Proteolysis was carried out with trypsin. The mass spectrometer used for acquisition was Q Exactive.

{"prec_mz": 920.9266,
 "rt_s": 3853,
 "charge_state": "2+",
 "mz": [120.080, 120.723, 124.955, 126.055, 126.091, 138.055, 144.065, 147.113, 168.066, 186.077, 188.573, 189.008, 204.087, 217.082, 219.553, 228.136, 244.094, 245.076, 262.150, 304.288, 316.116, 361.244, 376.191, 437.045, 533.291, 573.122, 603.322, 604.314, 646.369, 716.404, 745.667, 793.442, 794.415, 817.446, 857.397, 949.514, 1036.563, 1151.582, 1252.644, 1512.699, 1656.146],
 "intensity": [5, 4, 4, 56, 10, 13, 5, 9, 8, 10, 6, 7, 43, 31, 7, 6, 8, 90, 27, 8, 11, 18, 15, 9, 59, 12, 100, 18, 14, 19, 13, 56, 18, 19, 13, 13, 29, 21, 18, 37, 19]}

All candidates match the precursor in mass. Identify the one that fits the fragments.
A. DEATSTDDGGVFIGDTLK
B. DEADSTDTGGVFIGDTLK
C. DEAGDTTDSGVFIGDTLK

C fits best. b and y ions that find a matching peak: 7 for A, 7 for B and 10 for C.

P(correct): 0.99
Peak identities:
120.080 Imm-F
147.113 y1
217.082 a2
244.094 internal AGD
245.076 b2
316.116 b3
361.244 y3
533.291 y5
646.369 y6
793.442 y7
1036.563 y10
1151.582 y11
1252.644 y12